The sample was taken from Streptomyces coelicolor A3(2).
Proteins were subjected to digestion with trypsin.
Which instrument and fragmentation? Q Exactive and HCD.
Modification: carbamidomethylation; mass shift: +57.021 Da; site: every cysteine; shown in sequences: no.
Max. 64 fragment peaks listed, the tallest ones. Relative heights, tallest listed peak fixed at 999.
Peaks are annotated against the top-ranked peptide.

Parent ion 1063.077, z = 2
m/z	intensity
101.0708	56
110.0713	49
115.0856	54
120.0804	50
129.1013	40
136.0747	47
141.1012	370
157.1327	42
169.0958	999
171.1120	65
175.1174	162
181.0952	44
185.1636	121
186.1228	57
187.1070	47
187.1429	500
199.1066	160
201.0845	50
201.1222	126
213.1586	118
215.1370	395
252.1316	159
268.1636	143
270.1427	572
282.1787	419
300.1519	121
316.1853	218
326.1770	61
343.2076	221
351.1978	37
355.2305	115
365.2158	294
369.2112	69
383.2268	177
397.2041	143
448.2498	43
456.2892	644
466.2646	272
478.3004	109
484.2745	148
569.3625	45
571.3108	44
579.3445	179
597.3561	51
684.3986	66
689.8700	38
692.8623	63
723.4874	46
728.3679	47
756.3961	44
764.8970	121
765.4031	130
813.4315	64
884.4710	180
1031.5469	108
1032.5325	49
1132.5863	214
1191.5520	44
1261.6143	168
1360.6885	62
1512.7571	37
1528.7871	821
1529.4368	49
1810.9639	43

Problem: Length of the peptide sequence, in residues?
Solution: The peptide has 20 residues.

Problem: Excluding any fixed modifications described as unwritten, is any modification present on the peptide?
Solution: No, nothing to report.

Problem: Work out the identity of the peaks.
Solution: 120.0804 F immonium, 141.1012 int. PA-CO, 169.0958 int. PA, 171.1120 int. AV, 175.1174 y1+, 181.0952 int. TP-H2O, 187.1429 a2+, 199.1066 int. TP, 201.0845 int. AE, 215.1370 b2+, 252.1316 int. TPA-H2O, 268.1636 int. PAV, 270.1427 int. TPA, 282.1787 int. PAL, 300.1519 int. AVE, 316.1853 b3+, 326.1770 y3-NH3+, 343.2076 y3+, 383.2268 int. ITPA, 397.2041 int. PAVE, 456.2892 y4+, 466.2646 b5-H2O+, 484.2745 b5+, 569.3625 a6+, 571.3108 y5+, 579.3445 b6-H2O+, 597.3561 b6+, 684.3986 y6+, 756.3961 y14-NH3++, 764.8970 y14++, 765.4031 y14++ iso1, 813.4315 y7+, 884.4710 y8+, 1031.5469 y9+, 1132.5863 y10+, 1261.6143 y11+, 1360.6885 y12+, 1528.7871 y14+

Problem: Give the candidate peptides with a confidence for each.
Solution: TITPALPAVETFAELDLPAR
Certainty: 99%

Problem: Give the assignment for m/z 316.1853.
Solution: m/z 316.1853: b3+, the first 3 residues (TIT), charge 1+.

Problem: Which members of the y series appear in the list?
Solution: y1, y3, y4, y5, y6, y7, y8, y9, y10, y11, y12 and y14.

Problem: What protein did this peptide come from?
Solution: DEAD-box RNA helicase (SCO3732, Q9L0X2), residues 46 to 65.

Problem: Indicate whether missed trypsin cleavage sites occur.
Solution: None were missed.